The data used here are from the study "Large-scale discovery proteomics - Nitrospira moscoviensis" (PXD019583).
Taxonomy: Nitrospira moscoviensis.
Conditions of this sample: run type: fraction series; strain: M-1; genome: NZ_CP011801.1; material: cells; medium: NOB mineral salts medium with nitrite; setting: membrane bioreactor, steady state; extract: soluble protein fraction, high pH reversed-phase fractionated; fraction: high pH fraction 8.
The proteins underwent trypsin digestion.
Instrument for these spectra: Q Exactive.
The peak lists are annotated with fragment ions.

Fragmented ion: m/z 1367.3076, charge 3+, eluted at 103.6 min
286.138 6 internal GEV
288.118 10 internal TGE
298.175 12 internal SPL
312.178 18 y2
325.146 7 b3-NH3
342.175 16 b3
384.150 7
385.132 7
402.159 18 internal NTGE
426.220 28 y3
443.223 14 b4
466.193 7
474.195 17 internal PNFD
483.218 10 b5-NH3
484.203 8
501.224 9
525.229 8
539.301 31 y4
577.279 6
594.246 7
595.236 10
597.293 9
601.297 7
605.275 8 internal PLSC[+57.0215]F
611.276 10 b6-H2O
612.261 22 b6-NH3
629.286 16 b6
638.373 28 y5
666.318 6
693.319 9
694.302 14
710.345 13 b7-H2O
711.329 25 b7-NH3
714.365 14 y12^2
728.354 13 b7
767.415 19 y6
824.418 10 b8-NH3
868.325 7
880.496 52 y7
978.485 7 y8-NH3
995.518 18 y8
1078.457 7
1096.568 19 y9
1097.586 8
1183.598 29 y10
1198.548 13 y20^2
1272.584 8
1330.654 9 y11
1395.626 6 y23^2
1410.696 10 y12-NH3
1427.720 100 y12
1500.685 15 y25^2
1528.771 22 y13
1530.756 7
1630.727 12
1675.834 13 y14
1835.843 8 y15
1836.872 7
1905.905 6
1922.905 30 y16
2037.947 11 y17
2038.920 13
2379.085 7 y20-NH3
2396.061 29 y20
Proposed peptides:
1) NLNTGEVITASPLSC[+57.0215]FPNFDSC[+57.0215]FTPFSTDLEVLNHR: firm
Molecular formula: C180H271N47O59S2
Intensity explained: 80%
Cleavages seen: 23 of 35
Precursor neutral mass: 4098.901 Da
Stretches of unproven order: N1-N3, G5-E6, I8-S11, P12-L13, S14-F16, P17-F19, H35-R36